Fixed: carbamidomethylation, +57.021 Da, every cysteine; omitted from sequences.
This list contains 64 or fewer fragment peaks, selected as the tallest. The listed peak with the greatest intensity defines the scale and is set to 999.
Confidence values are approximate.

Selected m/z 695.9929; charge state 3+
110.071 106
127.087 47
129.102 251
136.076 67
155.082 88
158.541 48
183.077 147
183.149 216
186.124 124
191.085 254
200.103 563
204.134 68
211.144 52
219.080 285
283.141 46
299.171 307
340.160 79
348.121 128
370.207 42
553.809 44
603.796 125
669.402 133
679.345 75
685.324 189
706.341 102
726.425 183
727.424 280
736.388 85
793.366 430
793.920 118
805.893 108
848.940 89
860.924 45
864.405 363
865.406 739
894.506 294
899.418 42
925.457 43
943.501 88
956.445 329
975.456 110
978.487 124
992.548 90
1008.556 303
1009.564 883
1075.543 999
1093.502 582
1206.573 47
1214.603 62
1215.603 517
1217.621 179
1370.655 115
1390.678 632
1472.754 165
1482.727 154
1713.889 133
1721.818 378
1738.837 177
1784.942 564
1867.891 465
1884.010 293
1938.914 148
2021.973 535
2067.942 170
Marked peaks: 110.071 Imm-H | 136.076 Imm-Y | 155.082 b(2)-CH4SO | 191.085 a(2) | 219.080 b(2) | 348.121 b(3) | 370.207 QQL internal | 603.796 y(12)++ | 679.345 y(7) | 685.324 y(13)++ | 805.893 y(15)++ | 860.924 y(16)-H2O++ | 899.418 y(9) | 925.457 y(17)-H2O++ | 956.445 y(10) | 975.456 b(8)-H2O | 1093.502 y(11) | 1206.573 y(12) | 1482.727 y(14) | 1721.818 y(16)-NH3 | 1738.837 y(16) | 1867.891 y(17) | 1938.914 y(18)
Likeliest peptide: M(ox)AEQQLYIHGGYTSATSGR, 99%
Molecular formula: C88H136N26O31S | Theoretical neutral mass: 2084.9586 Da | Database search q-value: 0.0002 | From protein: Betaine aldehyde dehydrogenase (betB, Q7AH91) | Location: 4-22 | Order taken from the database: G11-Y12, T13-R19

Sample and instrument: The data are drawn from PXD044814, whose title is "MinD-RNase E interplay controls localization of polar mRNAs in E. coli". Sample: Escherichia coli. Experimental condition: strain: chi1488 (minicell-producing); material: minicells (cell poles); extract: anti-GFP pull-down of MS2-GFP-bound RNA, on-bead tryptic digest. Enzyme used for proteolysis: trypsin. Data acquired on Q Exactive Plus. Note that fragments of known charge are reported as if singly charged.